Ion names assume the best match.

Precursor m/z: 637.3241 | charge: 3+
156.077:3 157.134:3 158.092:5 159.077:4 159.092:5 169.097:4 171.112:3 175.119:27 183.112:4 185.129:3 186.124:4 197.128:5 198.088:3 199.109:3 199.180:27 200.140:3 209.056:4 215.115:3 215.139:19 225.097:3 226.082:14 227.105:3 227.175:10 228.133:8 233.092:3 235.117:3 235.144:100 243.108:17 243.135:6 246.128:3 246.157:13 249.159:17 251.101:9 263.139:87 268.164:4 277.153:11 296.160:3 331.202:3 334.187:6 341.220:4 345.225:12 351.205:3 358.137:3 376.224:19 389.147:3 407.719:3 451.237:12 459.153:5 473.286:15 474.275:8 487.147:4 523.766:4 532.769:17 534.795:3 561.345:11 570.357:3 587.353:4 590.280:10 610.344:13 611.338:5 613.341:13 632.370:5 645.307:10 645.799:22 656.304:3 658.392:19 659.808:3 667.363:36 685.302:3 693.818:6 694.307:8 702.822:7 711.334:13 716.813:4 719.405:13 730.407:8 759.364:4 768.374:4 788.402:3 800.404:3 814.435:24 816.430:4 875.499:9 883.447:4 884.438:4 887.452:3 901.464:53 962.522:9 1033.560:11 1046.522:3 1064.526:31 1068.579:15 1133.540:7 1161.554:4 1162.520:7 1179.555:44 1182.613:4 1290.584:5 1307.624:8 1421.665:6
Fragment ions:
235.144,a2
263.139,b2
901.464,y8
1179.555,y10
667.363,y6
1064.526,y9
199.180,internal LI-CO
175.119,y1
814.435,y7
645.799,y11-NH3^2
376.224,b3
249.159,internal YL-CO
532.769,y9^2
243.108,internal NQ
473.286,y4
610.344,y5
246.157,y2
711.334,y12^2
345.225,y3
451.237,y8^2
277.153,internal YL
645.307,y11-H2O^2
227.175,internal LI
590.280,y10^2
1307.624,y11
228.133,internal IN
702.822,y12-NH3^2
1162.520,y10-NH3
1421.665,y12
334.187,y6^2
1290.584,y11-NH3
158.092,y1-NH3
341.220,internal LIN
884.438,y8-NH3
883.447,y8-H2O
523.766,y9-H2O^2
1161.554,y10-H2O
759.364,y13-NH3^2
200.140,internal IN-CO
407.719,y7^2
358.137,internal NQN[Deamidated]
171.112,internal VA
1046.522,y9-H2O
215.115,internal NQ-CO
Candidates:
#1 VYLINQN[Deamidated]YSFGHQVAR 99%
Modifications: deamidation on N7
Calculated mass: 1908.9482 Da
Error: +1.2 ppm
Cleavages seen: 14 of 15
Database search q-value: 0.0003
Protein match: ABC-type transporter, periplasmic component: HAAT family (Rmet_1862, Q1LM85)

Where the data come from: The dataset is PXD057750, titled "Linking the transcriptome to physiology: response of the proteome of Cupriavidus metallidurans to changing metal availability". Sample source (organism): Cupriavidus metallidurans CH34. Conditions of this sample: medium: Tris-buffered mineral salt medium with sodium gluconate. Enzyme used for proteolysis: trypsin. Spectra were recorded on Orbitrap Exploris 480 using HCD fragmentation.